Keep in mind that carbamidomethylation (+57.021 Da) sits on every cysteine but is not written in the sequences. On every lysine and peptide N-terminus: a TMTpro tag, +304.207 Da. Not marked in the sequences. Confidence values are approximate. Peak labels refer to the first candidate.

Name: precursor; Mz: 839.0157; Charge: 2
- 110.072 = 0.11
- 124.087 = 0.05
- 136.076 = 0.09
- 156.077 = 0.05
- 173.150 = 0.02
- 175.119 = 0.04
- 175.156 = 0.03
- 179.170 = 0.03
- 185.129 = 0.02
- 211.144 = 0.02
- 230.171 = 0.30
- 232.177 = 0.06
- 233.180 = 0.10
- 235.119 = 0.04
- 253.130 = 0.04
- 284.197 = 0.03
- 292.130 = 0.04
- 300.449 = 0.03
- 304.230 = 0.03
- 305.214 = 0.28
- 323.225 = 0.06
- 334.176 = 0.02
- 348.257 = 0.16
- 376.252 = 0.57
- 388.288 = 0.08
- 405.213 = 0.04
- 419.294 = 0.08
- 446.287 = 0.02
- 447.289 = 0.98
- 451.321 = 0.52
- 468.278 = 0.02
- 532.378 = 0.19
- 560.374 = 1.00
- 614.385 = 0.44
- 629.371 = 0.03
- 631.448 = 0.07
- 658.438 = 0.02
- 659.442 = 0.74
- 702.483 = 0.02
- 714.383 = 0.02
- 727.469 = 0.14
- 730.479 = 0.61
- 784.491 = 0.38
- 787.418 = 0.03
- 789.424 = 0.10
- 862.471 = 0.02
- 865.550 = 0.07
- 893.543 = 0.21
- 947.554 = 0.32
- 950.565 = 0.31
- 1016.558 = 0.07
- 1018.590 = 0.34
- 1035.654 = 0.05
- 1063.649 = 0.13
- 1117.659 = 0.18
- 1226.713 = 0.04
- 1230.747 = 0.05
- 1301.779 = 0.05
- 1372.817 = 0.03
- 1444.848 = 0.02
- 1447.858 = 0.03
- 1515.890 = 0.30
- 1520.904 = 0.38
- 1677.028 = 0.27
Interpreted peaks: 451.32 y(1) | 614.39 y(2) | 727.47 y(3) | 784.49 y(4) | 947.55 y(5) | 1018.59 y(6) | 1230.75 y(8) | 1301.78 y(9) | 376.25 b(1) | 447.29 b(2) | 659.44 b(4) | 730.48 b(5) | 893.54 b(6) | 950.57 b(7) | 1063.65 b(8) | 1226.71 b(9) | 348.26 a(1) | 419.29 a(2) | 631.45 a(4) | 702.48 a(5) | 865.55 a(6) | 1035.65 a(8) | 1677.03 precursor | 185.13 internal-LA | 284.20 internal-AVL | 292.13 internal-AYG | 334.18 internal-YGI | 405.21 internal-LAYG | 136.08 imm(Y) | 305.21 cleaved tag
Possible identities:
#1 AAVLAYGIYK, probability 50%
#2 AVALAYGIYK, probability 25%
The order of two neighbouring residues is in doubt.

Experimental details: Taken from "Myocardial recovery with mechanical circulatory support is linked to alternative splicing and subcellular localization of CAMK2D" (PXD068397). Origin (species): Homo sapiens. Enzyme: trypsin. Data acquired on Q Exactive HF-X. These are deconvoluted peaks, so an ion of higher charge, the precursor included, can appear at its 1+ m/z.